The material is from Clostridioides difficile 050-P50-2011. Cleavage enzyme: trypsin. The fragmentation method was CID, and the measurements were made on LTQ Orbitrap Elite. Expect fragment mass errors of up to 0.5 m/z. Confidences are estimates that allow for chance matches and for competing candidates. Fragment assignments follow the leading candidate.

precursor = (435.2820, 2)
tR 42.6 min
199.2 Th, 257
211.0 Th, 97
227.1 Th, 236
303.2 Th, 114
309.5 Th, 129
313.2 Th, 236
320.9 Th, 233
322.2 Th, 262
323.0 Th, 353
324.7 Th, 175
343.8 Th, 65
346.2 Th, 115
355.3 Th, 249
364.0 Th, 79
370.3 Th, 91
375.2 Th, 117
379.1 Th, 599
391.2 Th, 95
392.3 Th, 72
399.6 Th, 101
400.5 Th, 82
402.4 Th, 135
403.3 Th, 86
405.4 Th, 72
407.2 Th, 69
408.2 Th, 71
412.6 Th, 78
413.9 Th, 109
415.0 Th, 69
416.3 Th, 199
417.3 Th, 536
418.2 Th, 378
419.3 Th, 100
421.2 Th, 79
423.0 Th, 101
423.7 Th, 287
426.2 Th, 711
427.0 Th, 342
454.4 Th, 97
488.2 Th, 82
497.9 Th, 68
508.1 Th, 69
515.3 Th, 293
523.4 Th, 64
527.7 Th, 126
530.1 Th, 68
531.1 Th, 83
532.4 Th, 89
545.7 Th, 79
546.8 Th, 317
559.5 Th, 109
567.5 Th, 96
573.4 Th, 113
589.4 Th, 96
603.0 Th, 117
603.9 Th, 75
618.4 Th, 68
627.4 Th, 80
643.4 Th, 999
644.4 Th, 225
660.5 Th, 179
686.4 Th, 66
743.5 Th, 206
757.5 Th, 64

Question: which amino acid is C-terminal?
Residue: arginine (R).

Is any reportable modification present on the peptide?
Nope.

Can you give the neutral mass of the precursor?
Computed: 868.549 Da. Method: (m/z − 1.00728) × 2.

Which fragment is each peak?
y2 at 303.2, y3 at 416.3, y4 at 515.3, y5 at 643.4, y5^2 at 322.2, y6^2 at 379.1, b2 at 227.1, b3 at 355.3, b4 at 454.4, b5 at 567.5, a2 at 199.2, precursor-H2O^2 at 426.2, y5 M+1 at 644.4

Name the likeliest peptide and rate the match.
LIQVLQR
Confidence: 0.95
Other contenders: n/a

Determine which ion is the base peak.
Peak at m/z 643.4, assigned y5: the last 5 residues (QVLQR), charge 1+.

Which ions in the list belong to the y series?
y2, y3, y4, y5 and y6.

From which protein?
UvrABC system protein A (uvrA, Q180Q9), residues 871 to 877.